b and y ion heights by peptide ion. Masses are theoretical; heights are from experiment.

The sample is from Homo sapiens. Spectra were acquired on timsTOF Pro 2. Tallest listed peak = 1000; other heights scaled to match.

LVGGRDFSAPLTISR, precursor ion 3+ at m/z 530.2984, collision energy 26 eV
343.713 : 571 y6++
375.235 : 911 y3+
476.283 : 857 y4+
589.367 : 554 y5+
686.420 : 732 y6+
688.868 : 696 y13++
738.402 : 1000 y14++
745.399 : 554 b7+
757.457 : 179 y7+
844.489 : 232 y8+
903.468 : 482 b9+

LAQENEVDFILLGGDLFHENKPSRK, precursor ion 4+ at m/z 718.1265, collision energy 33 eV
487.299 : 468 y4+
498.273 : 1000 y8++
571.807 : 351 y9++
628.349 : 106 y10++
685.315 : 106 b6+
714.373 : 649 y12++
729.437 : 713 y6+
742.884 : 904 y13++
799.426 : 713 y14++
855.968 : 627 y15++
858.479 : 117 y7+
899.411 : 234 b8+
912.510 : 564 y16++
995.538 : 564 y8+
1043.558 : 117 y18++
1046.479 : 489 b9+
1142.607 : 106 y9+
1159.563 : 266 b10+
1214.635 : 106 y21++
1272.647 : 234 b11+

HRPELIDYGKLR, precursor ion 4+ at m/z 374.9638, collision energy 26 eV
260.635 : 269 b4++
294.167 : 622 b2+
317.177 : 885 b5++
318.695 : 237 y5++
376.208 : 314 y6++
416.298 : 340 y3+
431.233 : 622 b7++
473.319 : 442 y4+
520.263 : 1000 b4+
633.347 : 115 b5+
636.383 : 455 y5+
751.410 : 64 y6+
861.458 : 70 b7+
864.494 : 167 y7+

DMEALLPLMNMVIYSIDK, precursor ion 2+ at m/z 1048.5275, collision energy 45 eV
375.224 : 500 y3+
376.117 : 500 b3+
447.154 : 676 b4+
462.256 : 351 y4+
560.238 : 1000 b5+
673.323 : 459 b6+
738.403 : 527 y6+
1082.555 : 703 y9+
1326.680 : 135 y11+
1423.732 : 824 y12+
1536.816 : 500 y13+

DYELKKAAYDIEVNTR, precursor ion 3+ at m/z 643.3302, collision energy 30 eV
279.098 : 485 b2+
366.206 : 924 y6++
390.210 : 455 y3+
408.140 : 712 b3+
489.278 : 1000 y4+
505.251 : 727 y8++
521.224 : 591 b4+
599.293 : 803 b10++
618.321 : 667 y5+
640.336 : 394 y11++
655.835 : 470 b11++
704.383 : 424 y12++
731.405 : 561 y6+
760.925 : 909 y13++
825.446 : 576 y14++
846.432 : 636 y7+
848.451 : 151 b7+
1009.495 : 364 y8+
1082.552 : 742 b9+
1151.569 : 151 y10+
1279.664 : 167 y11+

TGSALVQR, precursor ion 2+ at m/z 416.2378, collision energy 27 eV
303.178 : 725 y2+
317.146 : 397 b4+
402.246 : 1000 y3+
430.230 : 496 b5+
515.330 : 794 y4+
586.367 : 802 y5+
673.399 : 817 y6+
730.421 : 618 y7+

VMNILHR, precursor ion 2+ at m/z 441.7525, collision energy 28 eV
312.178 : 89 y2+
345.159 : 212 b3+
425.262 : 280 y3+
458.243 : 55 b4+
538.346 : 352 y4+
652.389 : 1000 y5+
783.429 : 301 y6+

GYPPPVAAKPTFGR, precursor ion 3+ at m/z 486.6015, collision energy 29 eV
289.158 : 347 y5++
379.209 : 460 y3+
424.243 : 520 y8++
473.777 : 227 y9++
480.257 : 513 y4+
522.303 : 640 y10++
570.830 : 1000 y11++
577.309 : 780 y5+
619.356 : 247 y12++
705.404 : 73 y6+
776.441 : 280 y7+
847.478 : 67 y8+
946.547 : 67 y9+
1043.600 : 313 y10+
1140.652 : 67 y11+

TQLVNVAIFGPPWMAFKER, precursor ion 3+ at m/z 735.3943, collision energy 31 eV
230.114 : 385 b2+
343.198 : 548 b3+
432.257 : 370 y3+
442.266 : 711 b4+
532.771 : 400 y8++
556.309 : 230 b5+
579.325 : 355 y4+
581.297 : 1000 y9++
609.808 : 489 y10++
650.362 : 74 y5+
655.377 : 407 b6+
683.342 : 393 y11++
726.414 : 326 b7+
739.884 : 682 y12++
775.403 : 526 y13++
824.937 : 319 y14++
839.499 : 207 b8+
881.958 : 200 y15++
931.493 : 771 y16++
967.482 : 74 y7+
986.567 : 96 b9+
988.035 : 193 y17++
1043.588 : 200 b10+
1064.535 : 222 y8+
1161.587 : 215 y9+
1218.609 : 104 y10+
1365.677 : 304 y11+
1478.761 : 111 y12+
1549.798 : 74 y13+